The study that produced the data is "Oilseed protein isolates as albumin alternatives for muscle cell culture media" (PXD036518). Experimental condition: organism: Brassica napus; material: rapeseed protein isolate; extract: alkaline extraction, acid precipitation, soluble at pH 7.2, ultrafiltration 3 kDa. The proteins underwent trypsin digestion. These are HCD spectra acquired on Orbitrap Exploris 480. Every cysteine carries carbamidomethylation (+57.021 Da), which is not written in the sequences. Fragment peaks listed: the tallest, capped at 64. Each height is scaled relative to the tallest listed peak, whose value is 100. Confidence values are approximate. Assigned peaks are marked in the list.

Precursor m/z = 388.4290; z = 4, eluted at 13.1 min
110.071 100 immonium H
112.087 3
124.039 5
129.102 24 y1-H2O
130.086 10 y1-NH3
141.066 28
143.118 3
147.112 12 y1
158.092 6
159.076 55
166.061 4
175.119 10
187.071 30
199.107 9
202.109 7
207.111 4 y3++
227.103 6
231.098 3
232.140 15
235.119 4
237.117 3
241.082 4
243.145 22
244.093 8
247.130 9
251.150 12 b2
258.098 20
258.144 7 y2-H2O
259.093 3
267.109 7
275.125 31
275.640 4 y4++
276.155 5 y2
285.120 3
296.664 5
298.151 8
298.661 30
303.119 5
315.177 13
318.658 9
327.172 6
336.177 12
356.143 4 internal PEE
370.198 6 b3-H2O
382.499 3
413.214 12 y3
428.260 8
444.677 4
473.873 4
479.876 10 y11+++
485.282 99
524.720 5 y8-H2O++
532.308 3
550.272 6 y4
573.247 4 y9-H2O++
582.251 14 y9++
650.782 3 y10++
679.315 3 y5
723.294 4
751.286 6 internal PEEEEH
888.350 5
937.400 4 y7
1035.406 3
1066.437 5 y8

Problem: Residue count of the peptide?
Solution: Residues: 12.

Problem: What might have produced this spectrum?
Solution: {"IHHPEEEEHHEK": "99%"}

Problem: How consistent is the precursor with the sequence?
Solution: Calculated m/z 388.4300 implies an error of -2.6 ppm.

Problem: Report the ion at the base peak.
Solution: The m/z 110.071 peak is immonium H, meaning the immonium ion of histidine.

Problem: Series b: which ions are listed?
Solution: b2.

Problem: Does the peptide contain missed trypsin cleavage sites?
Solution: None.